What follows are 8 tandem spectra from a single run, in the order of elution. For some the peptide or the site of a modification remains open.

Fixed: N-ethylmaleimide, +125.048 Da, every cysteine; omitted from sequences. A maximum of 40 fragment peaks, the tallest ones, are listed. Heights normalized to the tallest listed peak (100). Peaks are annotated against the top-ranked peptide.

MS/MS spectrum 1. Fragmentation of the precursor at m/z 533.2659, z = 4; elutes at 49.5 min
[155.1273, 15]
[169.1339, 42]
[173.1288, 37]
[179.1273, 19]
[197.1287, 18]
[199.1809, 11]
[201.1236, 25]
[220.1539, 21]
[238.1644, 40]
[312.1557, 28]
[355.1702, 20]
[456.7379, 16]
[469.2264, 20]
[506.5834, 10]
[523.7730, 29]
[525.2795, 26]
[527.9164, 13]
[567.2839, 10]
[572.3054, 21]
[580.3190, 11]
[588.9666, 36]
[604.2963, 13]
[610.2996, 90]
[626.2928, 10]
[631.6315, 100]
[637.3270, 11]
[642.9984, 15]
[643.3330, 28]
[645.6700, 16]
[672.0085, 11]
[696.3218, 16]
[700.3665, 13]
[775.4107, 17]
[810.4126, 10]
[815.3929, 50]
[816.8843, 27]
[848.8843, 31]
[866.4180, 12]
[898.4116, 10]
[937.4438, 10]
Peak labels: -
Interpretation: none found

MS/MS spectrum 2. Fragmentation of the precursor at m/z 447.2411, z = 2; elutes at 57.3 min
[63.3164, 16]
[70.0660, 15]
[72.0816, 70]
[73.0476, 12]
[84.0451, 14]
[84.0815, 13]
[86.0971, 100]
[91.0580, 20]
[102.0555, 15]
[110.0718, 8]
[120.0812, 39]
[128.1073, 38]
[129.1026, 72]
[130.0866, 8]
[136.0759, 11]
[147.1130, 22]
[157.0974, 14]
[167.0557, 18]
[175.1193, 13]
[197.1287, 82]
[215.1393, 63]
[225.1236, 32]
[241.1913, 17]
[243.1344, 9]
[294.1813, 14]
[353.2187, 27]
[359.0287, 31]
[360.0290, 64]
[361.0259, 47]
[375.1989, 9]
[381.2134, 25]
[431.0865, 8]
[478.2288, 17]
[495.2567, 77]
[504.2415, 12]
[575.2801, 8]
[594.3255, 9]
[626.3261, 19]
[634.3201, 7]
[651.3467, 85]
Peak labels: 147.1130 y1, 294.1813 y2, 381.2134 y3, 495.2567 y4, 594.3255 y5, 651.3467 y6, 243.1344 b2, 129.1026 y1-18, 130.0866 y1-17, 478.2288 y4-17, 634.3201 y6-17, 225.1236 b2-18, 102.0555 a1, 215.1393 a2, 157.0974 GV internal, 72.0816 immonium V, 84.0451 immonium E-18, 84.0815 immonium K-17, 86.0971 immonium L/I, 120.0812 immonium F
Interpretation: ELGVNSFK - 98%

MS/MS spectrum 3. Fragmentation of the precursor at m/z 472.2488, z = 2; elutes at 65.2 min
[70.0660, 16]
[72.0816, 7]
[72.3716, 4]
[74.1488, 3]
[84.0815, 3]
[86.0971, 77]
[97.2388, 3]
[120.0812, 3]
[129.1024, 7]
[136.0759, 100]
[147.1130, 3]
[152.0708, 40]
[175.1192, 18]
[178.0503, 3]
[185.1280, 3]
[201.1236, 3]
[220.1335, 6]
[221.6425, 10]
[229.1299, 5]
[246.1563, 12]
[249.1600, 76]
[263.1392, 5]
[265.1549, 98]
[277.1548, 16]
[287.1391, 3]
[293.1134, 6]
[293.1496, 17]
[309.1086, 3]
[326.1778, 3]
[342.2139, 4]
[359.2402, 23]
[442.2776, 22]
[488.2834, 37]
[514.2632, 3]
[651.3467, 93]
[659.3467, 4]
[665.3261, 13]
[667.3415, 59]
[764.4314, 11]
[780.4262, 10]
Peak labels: -
Interpretation: no peptide assigned

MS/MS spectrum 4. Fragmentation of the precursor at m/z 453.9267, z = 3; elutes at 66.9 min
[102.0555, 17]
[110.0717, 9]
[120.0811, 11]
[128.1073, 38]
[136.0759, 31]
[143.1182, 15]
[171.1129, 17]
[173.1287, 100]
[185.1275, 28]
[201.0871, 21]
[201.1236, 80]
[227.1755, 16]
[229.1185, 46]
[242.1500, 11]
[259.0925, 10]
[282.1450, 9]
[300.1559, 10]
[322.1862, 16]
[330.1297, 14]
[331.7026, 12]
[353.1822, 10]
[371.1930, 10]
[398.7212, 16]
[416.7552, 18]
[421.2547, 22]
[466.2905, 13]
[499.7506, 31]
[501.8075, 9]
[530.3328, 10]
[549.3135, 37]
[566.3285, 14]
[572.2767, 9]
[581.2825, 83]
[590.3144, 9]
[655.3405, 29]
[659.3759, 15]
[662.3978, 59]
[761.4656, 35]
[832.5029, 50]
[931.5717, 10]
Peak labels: -
Interpretation: no confident match

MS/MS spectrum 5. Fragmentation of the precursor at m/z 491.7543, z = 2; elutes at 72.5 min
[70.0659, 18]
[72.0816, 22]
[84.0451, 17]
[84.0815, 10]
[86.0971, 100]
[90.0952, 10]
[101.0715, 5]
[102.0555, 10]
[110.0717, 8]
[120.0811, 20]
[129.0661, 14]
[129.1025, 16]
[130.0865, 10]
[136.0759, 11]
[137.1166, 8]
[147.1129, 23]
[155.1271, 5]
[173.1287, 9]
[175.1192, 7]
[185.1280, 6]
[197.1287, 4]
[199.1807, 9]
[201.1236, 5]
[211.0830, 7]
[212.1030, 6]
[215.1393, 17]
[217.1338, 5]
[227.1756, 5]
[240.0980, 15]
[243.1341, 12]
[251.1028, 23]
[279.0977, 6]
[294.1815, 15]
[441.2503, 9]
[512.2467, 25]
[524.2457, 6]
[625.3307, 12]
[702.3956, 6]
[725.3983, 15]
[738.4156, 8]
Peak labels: 147.1129 y1, 294.1815 y2, 441.2503 y3, 725.3983 y6, 129.1025 y1-18, 130.0865 y1-17, 240.0980 b2-18, 524.2457 b5-18, 102.0555 a1, 84.0451 immonium E-18, 84.0815 immonium K-17, 86.0971 immonium L/I, 101.0715 immonium Q, 120.0811 immonium F
Interpretation: EQGNLFFK - 85%; or none of these - 15%
Species: Drosophila melanogaster

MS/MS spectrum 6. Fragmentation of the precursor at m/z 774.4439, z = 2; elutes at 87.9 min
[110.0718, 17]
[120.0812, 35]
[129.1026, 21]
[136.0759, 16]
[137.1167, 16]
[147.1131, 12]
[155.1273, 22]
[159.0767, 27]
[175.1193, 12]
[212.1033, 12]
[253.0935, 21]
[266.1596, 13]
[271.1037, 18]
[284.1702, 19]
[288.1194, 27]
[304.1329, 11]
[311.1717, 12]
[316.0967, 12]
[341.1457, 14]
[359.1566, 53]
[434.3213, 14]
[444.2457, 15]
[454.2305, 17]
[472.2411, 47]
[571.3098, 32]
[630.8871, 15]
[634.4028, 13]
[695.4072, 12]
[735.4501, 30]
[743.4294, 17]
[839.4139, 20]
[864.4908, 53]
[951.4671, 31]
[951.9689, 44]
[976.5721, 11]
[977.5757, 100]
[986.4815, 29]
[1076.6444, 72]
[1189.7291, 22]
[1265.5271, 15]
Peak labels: -
Interpretation: no confident match

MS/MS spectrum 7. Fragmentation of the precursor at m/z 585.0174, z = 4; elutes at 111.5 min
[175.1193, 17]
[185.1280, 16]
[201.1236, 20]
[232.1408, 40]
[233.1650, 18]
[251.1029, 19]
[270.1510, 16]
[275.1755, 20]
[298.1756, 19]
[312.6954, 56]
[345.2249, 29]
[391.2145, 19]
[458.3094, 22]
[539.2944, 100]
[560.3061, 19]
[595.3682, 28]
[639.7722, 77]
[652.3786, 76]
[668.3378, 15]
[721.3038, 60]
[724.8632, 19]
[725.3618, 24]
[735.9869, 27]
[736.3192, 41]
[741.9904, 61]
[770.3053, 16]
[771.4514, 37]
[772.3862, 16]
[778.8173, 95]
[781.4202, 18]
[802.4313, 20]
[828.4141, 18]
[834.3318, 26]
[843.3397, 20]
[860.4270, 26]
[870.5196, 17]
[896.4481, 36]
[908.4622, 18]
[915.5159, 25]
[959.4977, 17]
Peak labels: -
Interpretation: unknown

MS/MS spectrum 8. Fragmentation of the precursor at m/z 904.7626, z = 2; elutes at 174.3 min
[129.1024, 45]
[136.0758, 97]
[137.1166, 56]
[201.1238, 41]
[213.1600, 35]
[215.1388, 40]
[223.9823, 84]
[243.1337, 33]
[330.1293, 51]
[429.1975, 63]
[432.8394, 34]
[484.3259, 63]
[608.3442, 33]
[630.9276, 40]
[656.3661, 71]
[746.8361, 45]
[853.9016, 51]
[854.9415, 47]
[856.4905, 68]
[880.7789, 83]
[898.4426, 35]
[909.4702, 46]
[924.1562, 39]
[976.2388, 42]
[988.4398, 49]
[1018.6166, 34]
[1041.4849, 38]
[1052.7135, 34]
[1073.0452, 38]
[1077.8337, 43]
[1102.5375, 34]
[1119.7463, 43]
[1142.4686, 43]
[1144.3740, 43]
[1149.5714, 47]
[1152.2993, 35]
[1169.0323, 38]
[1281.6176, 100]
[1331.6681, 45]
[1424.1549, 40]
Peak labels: -
Interpretation: none found

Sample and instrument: Source organism: Drosophila melanogaster. The study asks how the E3 ubiquitin ligase Hakai contributes to the m6A mRNA methyltransferase complex in Drosophila S2R+ cells. Proteome analyses compared Hakai-depleted cells with lacZ dsRNA control cells using SILAC forward and reverse label swaps, and label-free proteomes were acquired for control knockdowns. The digesting enzyme was trypsin. Recorded with HCD fragmentation (instrument: Q Exactive Plus).